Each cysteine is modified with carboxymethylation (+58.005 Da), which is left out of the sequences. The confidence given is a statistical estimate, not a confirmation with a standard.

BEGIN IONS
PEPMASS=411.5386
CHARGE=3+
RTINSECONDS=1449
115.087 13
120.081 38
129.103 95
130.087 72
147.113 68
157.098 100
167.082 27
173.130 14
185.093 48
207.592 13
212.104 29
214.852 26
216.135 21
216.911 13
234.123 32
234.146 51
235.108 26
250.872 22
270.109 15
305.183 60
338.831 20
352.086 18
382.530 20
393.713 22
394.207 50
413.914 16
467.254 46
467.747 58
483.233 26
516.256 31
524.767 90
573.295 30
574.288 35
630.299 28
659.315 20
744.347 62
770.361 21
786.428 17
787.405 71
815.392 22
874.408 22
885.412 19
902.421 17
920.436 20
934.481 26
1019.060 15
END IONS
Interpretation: SPNFGRPGN(deam)ASK, high
Calculated mass: 1231.5945 Da
Share of listed intensity explained: 66%
Bond coverage: 8 of 11
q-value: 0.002
Protein: MYH6_7 (MEDL_36678, A0A8S3SV11)
Location: 603-614
Species: Mytilus edulis
Measured neutral mass: 1231.594 Da
Peaks accounted for: Imm-F at 120.081, y_1-18 at 129.103, y_1-17 at 130.087, y_1 at 147.113, a_2 at 157.098, b_2-18 at 167.082, b_2 at 185.093, PN internal at 212.104, y_2-18 at 216.135, y_2 at 234.146, PGN(deam) internal at 270.109, y_3 at 305.183, y_11^3+ at 382.530, y_8^2+ at 394.207, y_9^2+ at 467.747, y_10-17^2+ at 516.256, y_10^2+ at 524.767, y_11^2+ at 573.295, y_6 at 574.288, b_6 at 659.315, y_8 at 787.405, y_9 at 934.481

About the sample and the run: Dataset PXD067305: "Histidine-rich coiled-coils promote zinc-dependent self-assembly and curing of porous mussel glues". The sample derives from Mytilus edulis. The proteins were cleaved with trypsin. Data acquired on Orbitrap Fusion.